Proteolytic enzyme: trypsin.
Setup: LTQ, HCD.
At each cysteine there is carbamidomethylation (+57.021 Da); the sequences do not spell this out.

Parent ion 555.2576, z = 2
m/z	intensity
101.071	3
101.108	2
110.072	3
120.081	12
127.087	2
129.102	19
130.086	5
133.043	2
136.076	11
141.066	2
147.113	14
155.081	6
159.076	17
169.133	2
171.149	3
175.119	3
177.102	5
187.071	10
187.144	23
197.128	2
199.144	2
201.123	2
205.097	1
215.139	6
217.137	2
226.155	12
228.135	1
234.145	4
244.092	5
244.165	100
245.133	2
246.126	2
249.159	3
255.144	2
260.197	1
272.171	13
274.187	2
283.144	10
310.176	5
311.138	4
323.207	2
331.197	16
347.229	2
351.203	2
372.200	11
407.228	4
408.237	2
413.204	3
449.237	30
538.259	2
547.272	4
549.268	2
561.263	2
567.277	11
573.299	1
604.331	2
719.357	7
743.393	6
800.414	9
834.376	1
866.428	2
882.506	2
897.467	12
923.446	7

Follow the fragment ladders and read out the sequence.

Precursor (2+) at m/z 555.2576: neutral mass 1108.501 Da.

Reading from the C-terminal end, the y series starts at water plus a proton (19.018):
y1 147.113: +128.095 = K
y2 260.197: +113.084 = L/I
y3 347.229: +87.032 = S
y5 604.331: +257.102 = possibly A + W, or C(+57.02) + P, or E + Q (order not shown)
y6 719.357: +115.026 = D
y7 866.428: +147.071 = F
y8 923.446: +57.018 = G
From the last y ion up to MH+: 186.06 = possibly W, or A + D, or E + G (order not shown)

From a start of one proton (1.007), the b ions read from the N-terminal end:
b? 187.071: +186.064 = possibly W, or A + D, or E + G (order not shown)
b? 244.092: +57.021 = G

Result: {186.064}GFD{257.102}SLK, incomplete where a mass is shown. Any L could be I.

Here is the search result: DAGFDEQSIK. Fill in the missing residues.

- DA: calculated 186.064, observed 186.064
- EQ: calculated 257.101, observed 257.102
Whole peptide: calculated 1108.504 Da, measured 1108.501.

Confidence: high
Assignments: 129.102 (y1-H2O), 159.076 (a2), 147.113 (y1), 120.081 (F immonium), 187.071 (b2), 719.357 (y6), 923.446 (y8), 244.092 (b3), 130.086 (y1-NH3), 101.071 (Q immonium), 604.331 (y5), 347.229 (y3), 866.428 (y7), 101.108 (K immonium), 260.197 (y2)